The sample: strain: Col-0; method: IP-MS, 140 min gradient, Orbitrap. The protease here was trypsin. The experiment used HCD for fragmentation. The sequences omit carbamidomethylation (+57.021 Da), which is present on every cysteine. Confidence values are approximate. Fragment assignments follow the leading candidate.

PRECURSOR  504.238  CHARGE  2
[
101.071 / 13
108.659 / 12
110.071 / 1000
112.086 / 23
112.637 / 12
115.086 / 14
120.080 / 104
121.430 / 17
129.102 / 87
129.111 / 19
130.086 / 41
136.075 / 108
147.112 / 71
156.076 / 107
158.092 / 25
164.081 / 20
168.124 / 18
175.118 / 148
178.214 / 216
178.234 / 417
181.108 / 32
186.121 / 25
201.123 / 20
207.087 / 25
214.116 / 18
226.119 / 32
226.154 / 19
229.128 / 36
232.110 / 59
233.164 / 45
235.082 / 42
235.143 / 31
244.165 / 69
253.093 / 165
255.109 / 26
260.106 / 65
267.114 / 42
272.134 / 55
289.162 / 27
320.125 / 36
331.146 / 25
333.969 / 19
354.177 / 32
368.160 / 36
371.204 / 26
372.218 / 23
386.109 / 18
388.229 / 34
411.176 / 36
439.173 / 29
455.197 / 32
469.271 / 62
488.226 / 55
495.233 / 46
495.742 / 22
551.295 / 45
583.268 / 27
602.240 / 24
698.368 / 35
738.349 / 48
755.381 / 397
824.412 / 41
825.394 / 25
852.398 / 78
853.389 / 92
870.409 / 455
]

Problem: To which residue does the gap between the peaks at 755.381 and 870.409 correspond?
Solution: Gap 115.028: aspartate (D), residue mass 115.027.

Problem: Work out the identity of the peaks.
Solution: 175.118 is y1; 289.162 is y2; 388.229 is y3; 551.295 is y4; 698.368 is y5; 755.381 is y6; 870.409 is y7; 253.093 is b2; 158.092 is y1-17; 272.134 is y2-17; 371.204 is y3-17; 738.349 is y6-17; 852.398 is y7-18; 853.389 is y7-17; 235.082 is b2-18; 439.173 is b4-18; 602.240 is b5-18; 495.233 is precursor-18^2; 320.125 is DGF internal; 368.160 is GFY internal; 110.071 is imm H; 112.086 is imm R-17; 120.080 is imm F; 136.075 is imm Y

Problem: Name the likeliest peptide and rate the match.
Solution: HDGFYVNR
How sure: 99%

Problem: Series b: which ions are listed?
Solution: b2.

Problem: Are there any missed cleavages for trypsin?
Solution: It has none.